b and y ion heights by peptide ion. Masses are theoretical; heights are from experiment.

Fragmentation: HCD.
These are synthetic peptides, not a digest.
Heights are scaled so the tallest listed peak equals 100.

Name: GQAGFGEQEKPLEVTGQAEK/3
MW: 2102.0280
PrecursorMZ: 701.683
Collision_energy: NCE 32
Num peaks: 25
147.113 17 y1
186.087 100 b2
257.124 24 b3
276.155 6 y2
314.146 5 b4
347.193 16 y3
461.214 3 b5
475.251 4 y4
532.273 20 y5
536.288 9 y10++
600.335 8 y11++
633.320 30 y6
728.886 4 y13++
732.389 21 y7
793.407 6 y14++
821.918 38 y15++
861.431 18 y8
895.452 18 y16++
923.963 41 y17++
959.481 63 y18++
974.515 7 y9
1071.568 75 y10
1199.663 12 y11
1328.706 7 y12
1456.764 2 y13

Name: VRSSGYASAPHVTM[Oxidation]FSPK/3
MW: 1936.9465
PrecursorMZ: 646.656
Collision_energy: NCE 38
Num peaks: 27
147.113 29 y1
244.166 74 y2
256.177 4 b2
331.198 14 y3
361.185 5 b7++
404.701 5 b8++
440.220 6 b9++
478.266 3 y4
481.742 9 y8++
487.262 13 b5
530.268 9 y9++
557.275 59 b11++
606.810 14 b12++
650.326 29 b6
657.333 21 b13++
721.363 28 b7
726.349 12 y6
726.353 12 y13++
730.851 11 b14++
804.385 5 b15++
808.395 36 b8
825.417 15 y7
879.432 100 b9
962.476 6 y8
976.485 6 b10
1059.529 4 y9
1113.544 7 b11

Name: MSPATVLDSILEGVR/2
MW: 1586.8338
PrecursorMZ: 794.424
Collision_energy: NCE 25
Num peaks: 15
175.119 10 y1
219.080 15 b2
331.209 4 y3
460.251 5 y4
488.217 6 b5
573.336 6 y5
587.286 6 b6
685.388 100 y13++
700.370 6 b7
888.479 13 y8
1001.563 20 y9
1100.631 9 y10
1201.679 6 y11
1272.716 4 y12
1369.769 20 y13